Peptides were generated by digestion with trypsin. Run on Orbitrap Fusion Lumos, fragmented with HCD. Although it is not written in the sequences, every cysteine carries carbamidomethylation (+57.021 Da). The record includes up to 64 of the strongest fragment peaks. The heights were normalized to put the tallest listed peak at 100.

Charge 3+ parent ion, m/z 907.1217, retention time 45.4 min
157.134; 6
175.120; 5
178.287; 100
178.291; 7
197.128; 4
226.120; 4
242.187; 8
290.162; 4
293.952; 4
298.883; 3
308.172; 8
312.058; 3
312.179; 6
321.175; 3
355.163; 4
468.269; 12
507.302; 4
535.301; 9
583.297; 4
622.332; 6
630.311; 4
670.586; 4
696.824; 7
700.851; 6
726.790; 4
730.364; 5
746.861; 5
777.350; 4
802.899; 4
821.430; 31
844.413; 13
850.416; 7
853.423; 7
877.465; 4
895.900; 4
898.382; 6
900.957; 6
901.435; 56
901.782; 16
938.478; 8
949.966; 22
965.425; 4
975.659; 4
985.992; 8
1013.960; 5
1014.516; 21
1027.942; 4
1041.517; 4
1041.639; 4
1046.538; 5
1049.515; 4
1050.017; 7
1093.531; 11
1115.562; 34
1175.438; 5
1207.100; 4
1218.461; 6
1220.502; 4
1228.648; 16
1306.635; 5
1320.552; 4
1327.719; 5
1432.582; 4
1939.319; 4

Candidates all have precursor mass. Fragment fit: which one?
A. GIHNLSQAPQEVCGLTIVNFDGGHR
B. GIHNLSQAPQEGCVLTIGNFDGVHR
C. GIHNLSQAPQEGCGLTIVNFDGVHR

B fits best. Counting the matched b and y ions gives 15 for A, 22 for B and 17 for C.

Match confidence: 0.99
Explained peaks: 175.120 is y1; 312.179 is y2; 468.269 is y4; 583.297 is y5; 730.364 is y6; 844.413 is y7; 901.435 is y8; 1014.516 is y9; 1115.562 is y10; 1228.648 is y11; 1327.719 is y12; 949.966 is y17++; 1049.515 is y19++; 850.416 is y23+++; 308.172 is b3; 535.301 is b5; 622.332 is b6; 821.430 is b8; 1046.538 is b10; 696.824 is b13++; 802.899 is b15++; 853.423 is b16++; 938.478 is b18++; 290.162 is b3-H2O; 900.957 is b17-H2O++; 507.302 is a5; 226.120 is PQ internal; 355.163 is PQE internal; 1050.017 is y19++ M+1